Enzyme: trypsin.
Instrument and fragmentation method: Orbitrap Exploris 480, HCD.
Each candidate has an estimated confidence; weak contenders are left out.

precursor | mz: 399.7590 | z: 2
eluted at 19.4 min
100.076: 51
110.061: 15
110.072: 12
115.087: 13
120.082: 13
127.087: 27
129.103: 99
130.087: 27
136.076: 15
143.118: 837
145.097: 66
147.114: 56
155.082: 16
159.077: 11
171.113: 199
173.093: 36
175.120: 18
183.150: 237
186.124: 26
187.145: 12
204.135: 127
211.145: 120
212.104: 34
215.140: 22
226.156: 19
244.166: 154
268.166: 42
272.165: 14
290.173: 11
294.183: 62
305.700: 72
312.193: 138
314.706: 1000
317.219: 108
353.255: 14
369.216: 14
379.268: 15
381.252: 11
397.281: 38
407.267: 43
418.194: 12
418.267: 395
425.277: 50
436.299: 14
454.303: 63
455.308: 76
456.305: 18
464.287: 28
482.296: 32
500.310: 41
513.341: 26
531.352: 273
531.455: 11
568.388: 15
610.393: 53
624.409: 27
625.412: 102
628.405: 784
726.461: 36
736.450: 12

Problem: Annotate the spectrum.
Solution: 314.706 y6 2+ | 143.118 a2 | 628.405 y6 | 418.267 y4 | 531.352 y5 | 183.150 int PL-CO | 171.113 b2 | 312.193 int PLT | 204.135 y2 | 211.145 int PL | 317.219 y3 | 129.103 y1-H2O | 305.700 y6-H2O 2+ | 454.303 a5 | 294.183 int PLT-H2O | 147.114 y1 | 610.393 y6-H2O | 425.277 int PLTL | 268.166 b3 | 482.296 b5 | 464.287 b5-H2O | 130.087 y1-NH3 | 513.341 y5-H2O | 186.124 y2-H2O | 215.140 int LT | 353.255 a4 | 187.145 int LT-CO | 381.252 b4

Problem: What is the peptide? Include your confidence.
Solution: {"AVPLTLGK": 0.99}

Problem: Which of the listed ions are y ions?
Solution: y1, y2, y3, y4, y5 and y6.

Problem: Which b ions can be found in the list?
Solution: b2, b3, b4 and b5.

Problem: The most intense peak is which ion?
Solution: The signal at m/z 314.706 is annotated y6 2+: the last 6 residues (PLTLGK), charge 2+.